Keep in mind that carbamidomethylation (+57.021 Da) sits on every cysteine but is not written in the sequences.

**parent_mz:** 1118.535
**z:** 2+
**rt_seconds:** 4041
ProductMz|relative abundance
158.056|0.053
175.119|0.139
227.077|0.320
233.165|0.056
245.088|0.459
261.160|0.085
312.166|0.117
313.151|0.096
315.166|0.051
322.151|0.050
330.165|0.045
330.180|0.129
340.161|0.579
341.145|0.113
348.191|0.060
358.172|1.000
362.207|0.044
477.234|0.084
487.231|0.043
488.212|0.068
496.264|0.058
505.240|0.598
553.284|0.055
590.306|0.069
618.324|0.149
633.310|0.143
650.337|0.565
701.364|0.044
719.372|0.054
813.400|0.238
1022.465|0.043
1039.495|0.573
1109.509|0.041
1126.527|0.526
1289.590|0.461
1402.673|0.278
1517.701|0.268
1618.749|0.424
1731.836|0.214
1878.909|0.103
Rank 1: (carb)-NSLFLTDLYSPEYPGPSHR (confidence 99%)
Elemental formula: C101H146N26O32
Cleavages seen: 15 of 18
From protein: Septin-7 (SEPTIN7, Q16181)
Position in protein: 68-86
Species: Homo sapiens
Neutral mass: 2235.055 Da
What each peak is:
ion	m/z
b1	158.06
y1	175.12
b2-H2O	227.08
int LF-CO	233.17
b2	245.09
int LF	261.16
int PSH	322.15
int LTD	330.17
a3	330.18
b3-H2O	340.16
b3-NH3	341.15
int SLF	348.19
b3	358.17
int FLT	362.21
int FLTD	477.23
b4-H2O	487.23
b4-NH3	488.21
y4	496.26
b4	505.24
y5	553.28
b5	618.32
y6-NH3	633.31
y6	650.34
b6-H2O	701.36
b6	719.37
y7	813.40
y9-NH3	1022.47
y9	1039.50
y10-NH3	1109.51
y10	1126.53
y11	1289.59
y12	1402.67
y13	1517.70
y14	1618.75
y15	1731.84
y16	1878.91

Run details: Species of origin: Homo sapiens. Sample details: clinical group: histologically normal; time: adult; material: CD4+ T cells; extract: basic reversed-phase peptide fractionation; method: basic reversed-phase fractionation, LTQ Orbitrap Elite; fraction: 17. The fragmentation method was HCD.